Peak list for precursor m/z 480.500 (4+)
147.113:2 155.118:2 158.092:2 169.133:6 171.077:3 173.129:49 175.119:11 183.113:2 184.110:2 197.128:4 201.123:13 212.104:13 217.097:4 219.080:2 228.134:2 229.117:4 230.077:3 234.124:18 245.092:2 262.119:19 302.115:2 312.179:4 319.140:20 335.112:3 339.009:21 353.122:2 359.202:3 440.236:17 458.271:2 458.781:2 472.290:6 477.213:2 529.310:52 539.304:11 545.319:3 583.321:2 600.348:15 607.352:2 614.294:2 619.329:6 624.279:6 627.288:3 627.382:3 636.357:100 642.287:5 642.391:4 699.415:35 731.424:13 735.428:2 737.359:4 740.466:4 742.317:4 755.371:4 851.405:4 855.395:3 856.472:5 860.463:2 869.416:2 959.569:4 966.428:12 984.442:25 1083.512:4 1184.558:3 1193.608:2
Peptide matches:
- TVELDHFLNDVPVQHR 90%
Mods: none; Chemical formula: C85H131N25O26; Monoisotopic mass: 1917.9697 Da; Matched intensity: 37%; Cleavages seen: 7 of 15; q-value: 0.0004; Protein: Gelsolin-like domain-containing protein (NEMVEDRAFT_v1g98476, A7RZ88); Location: 113-128; Species: Nematostella vectensis; Observed mass: 1917.971 Da; Stretches of unproven order: T1-V2, E3-D10
Fragment ions: 158.092 -> y1-NH3, 173.129 -> a2, 175.119 -> y1, 183.113 -> b2-H2O, 201.123 -> b2, 312.179 -> y2, 440.236 -> y3, 539.304 -> y4, 619.329 -> y5-NH3, 636.357 -> y5, 735.428 -> y6, 1184.558 -> b10

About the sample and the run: Sample origin: Nematostella vectensis. The peptides come from proteins digested with trypsin. Acquired on Q Exactive. Charge deconvolution was applied to those fragments whose charge was readable.